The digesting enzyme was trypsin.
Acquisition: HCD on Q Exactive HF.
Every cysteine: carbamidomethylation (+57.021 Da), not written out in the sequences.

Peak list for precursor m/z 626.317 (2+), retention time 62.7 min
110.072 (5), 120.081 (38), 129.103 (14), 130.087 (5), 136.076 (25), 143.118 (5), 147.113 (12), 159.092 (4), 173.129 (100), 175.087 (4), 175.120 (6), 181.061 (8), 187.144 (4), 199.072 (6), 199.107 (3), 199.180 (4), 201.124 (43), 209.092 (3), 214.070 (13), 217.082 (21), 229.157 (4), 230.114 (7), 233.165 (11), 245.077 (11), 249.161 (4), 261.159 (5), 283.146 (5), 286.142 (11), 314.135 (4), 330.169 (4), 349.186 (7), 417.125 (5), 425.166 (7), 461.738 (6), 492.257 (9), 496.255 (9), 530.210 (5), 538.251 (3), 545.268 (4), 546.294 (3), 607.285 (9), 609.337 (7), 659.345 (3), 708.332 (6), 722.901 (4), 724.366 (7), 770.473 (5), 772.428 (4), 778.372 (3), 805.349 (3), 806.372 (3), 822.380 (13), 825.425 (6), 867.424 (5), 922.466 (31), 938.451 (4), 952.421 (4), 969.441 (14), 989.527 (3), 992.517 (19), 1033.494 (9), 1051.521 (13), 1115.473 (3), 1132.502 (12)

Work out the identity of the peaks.
y1 147.113 | y2 349.186 | y3 496.255 | y4 609.337 | y5 724.366 | y6 825.425 | y7 922.466 | y7++ 461.738 | y8 1051.521 | b2 201.124 | b3 330.169 | y1-H2O 129.103 | y1-NH3 130.087 | y8-H2O 1033.494 | a2 173.129 | TD-H2O internal 199.072 | PT internal 199.107 | TD internal 217.082 | LF-CO internal 233.165 | LF internal 261.159 | PTD internal 314.135 | imm F 120.081 | imm W 159.092

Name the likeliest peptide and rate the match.
TVEPTDLFW[Oxidation]K, 90%

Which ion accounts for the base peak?
The ion a2 accounts for m/z 173.129: the first 2 residues (TV), charge 1+, minus CO.